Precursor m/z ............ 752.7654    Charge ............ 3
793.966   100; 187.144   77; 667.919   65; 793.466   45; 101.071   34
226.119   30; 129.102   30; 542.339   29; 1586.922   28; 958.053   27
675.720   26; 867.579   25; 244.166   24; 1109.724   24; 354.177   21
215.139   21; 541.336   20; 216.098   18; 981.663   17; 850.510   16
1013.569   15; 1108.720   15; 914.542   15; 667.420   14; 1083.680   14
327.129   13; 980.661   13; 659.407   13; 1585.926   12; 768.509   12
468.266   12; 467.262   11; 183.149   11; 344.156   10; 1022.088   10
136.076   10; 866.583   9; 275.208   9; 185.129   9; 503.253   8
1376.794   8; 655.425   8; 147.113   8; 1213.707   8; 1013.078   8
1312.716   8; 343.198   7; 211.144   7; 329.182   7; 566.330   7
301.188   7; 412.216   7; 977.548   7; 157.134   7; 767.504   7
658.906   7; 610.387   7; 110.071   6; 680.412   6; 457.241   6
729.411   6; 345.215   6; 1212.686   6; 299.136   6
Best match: TLQSGAIPIYEPKLEELVKK, 90%
Modifications: none; Elemental formula: C104H174N24O31; Precursor error: -1.5 ppm; Explained intensity: 33%; Backbone bonds with an ion: 6 of 19; Protein: UDP-glucose 6-dehydrogenase (Amuc_1435, B2UKY4); Location: 38-57; Taxon: Akkermansia muciniphila; Precursor neutral mass: 2255.274 Da; Order taken from the database: T1-L2, S4-I7, P8-E11, P12-V18
Matched peaks:
147.113 → y1
275.208 → y2
1083.680 → y9
542.339 → y9++
1585.926 → y13
793.466 → y13++
215.139 → b2
343.198 → b3
129.102 → y1-H2O
1013.078 → y18-NH3++
412.216 → b4-H2O
187.144 → a2
216.098 → internal-SGA
329.182 → internal-LQS
344.156 → internal-QSGA
503.253 → internal-PIYE
101.071 → Imm-Q
136.076 → Imm-Y

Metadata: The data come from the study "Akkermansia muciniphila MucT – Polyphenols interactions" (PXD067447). Taxonomy: Akkermansia muciniphila ATCC BAA-835. Experimental condition: strain: MucT (ATCC BAA-835); material: cells; medium: basal medium; treatment: vehicle control; time: 12 h. Digestion: trypsin. For these measurements the instrument was Orbitrap Exploris 480 and fragmentation was done by HCD.